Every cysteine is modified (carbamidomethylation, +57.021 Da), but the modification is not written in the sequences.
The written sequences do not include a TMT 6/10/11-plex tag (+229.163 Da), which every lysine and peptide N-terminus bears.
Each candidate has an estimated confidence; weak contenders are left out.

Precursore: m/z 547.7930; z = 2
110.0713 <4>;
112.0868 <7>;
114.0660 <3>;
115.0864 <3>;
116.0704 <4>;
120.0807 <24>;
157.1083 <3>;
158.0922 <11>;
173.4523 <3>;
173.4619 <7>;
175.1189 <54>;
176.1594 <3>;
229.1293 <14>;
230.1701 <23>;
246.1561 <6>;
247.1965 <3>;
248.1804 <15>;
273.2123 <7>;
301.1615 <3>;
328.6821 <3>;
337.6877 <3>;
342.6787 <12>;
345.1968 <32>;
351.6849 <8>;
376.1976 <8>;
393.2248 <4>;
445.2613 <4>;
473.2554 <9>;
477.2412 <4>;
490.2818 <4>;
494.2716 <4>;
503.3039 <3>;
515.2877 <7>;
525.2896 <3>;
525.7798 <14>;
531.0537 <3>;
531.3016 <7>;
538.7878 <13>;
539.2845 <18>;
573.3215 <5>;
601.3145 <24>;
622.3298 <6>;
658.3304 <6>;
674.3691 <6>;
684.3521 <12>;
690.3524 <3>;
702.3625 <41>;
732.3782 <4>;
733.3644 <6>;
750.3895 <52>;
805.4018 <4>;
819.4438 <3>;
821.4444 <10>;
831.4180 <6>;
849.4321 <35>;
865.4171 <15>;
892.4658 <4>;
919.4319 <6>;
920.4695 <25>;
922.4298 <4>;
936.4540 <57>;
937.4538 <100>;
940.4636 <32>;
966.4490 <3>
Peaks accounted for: 175.1189 [y1+ +R]; 246.1561 [y2+ +A]; 393.2248 [y3+ +F]; 494.2716 [y4+ +T]; 622.3298 [y5+ +Q]; 750.3895 [y6+ +Q]; 345.1968 [b1+ +D]; 473.2554 [b2+ +Q]; 601.3145 [b3+ +Q]; 702.3625 [b4+ +T]; 849.4321 [b5+ +F]; 920.4695 [b6+ +A]; 157.1083 [y1-H2O+]; 158.0922 [y1-NH3+]; 229.1293 [y2-NH3+]; 376.1976 [y3-NH3+]; 477.2412 [y4-NH3+]; 732.3782 [y6-H2O+]; 733.3644 [y6-NH3+]; 684.3521 [b4-H2O+]; 831.4180 [b5-H2O+]; 445.2613 [a2+]; 573.3215 [a3+]; 674.3691 [a4+]; 538.7878 [parent-H2O++]; 539.2845 [parent-NH3++]; 112.0868 [imm R-NH3]; 120.0807 [imm F]; 230.1701 [intact tag]
First choice: DQQTFAR
Match probability: 0.99
PTMs: only the fixed ones
Monoisotopic mass: 1093.5719 Da
Error: -0.4 ppm
Matched intensity: 56%
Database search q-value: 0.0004
Source protein: Tumor necrosis factor receptor type 1-associated DEATH domain protein (TRADD, Q15628)
Organism: Homo sapiens

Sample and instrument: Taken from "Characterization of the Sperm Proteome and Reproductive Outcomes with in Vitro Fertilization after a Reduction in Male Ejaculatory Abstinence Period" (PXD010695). Organism of origin: Homo sapiens. Recorded for this sample: material: sperm from semen; clinical group: normal. Digestion of the proteins employed trypsin. Setup: Orbitrap Fusion, HCD.